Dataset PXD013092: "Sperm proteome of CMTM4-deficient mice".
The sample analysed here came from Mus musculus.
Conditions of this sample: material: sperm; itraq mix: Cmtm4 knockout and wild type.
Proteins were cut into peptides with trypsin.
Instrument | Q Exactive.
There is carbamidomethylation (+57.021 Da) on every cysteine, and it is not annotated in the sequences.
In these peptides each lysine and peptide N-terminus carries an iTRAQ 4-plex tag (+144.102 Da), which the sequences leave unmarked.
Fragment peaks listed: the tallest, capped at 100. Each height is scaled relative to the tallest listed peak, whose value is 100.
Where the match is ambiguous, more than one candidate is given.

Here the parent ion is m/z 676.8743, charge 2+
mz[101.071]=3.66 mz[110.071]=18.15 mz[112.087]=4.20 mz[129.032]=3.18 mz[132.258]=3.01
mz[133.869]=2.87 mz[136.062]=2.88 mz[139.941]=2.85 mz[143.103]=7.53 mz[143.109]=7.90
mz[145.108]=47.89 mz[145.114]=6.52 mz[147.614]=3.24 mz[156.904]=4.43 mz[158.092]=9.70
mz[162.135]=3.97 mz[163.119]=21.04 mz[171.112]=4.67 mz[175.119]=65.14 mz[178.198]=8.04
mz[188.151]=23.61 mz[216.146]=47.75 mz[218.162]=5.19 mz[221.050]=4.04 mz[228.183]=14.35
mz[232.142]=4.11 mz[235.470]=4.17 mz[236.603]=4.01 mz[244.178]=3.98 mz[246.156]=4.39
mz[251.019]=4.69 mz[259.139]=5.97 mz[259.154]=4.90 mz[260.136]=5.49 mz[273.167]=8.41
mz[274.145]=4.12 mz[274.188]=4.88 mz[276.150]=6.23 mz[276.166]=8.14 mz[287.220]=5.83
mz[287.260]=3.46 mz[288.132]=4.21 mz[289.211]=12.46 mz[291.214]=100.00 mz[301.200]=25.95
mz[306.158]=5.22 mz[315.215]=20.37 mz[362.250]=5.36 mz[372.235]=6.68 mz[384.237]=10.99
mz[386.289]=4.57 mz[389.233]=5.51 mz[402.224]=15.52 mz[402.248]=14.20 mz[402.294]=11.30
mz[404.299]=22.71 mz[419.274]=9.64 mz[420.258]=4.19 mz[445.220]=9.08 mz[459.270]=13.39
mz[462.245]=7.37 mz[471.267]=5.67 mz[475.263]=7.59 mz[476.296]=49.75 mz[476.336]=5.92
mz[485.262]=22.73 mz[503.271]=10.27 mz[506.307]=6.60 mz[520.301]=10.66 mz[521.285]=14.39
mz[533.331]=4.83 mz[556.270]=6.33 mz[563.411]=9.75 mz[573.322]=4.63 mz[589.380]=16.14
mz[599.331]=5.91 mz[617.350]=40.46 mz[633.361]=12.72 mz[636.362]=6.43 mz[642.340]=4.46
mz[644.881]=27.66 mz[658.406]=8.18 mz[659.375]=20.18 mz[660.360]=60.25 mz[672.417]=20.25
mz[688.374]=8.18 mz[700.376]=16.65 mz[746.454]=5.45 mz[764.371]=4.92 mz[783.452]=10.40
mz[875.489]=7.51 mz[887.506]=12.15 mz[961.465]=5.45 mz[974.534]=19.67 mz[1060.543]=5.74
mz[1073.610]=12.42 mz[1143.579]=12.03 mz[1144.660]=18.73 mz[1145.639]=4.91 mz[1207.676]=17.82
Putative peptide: AVSSQM[Oxidation]IGQK
Estimated probability: 99%
Runners-up: none
Modifications: oxidation on M6
Chemical formula: C51[13C]6H101N15[15N]2O18S
Intensity explained: 39%
Backbone bonds with an ion: 7 of 9
Source protein: Succinate--CoA ligase [ADP-forming] subunit beta, mitochondrial (Sucla2, Q9Z2I9)
Residues: 130-139
Order not fixed by the main ion series: S4-M6
Peaks accounted for:
101.071: imm(Q)
145.108: intact tag
188.151: a1
216.146: b1
274.188: y1-17
287.220: a2
291.214: y1
315.215: b2
384.237: b3-18
402.248: b3
419.274: y2
459.270: y3-17
471.267: b4-18
476.296: y3
589.380: y4
599.331: b5-18
644.881: parent-64^2
672.417: y5-64
700.376: b6-64
764.371: b6
887.506: y7-64
974.534: y8-64
1073.610: y9-64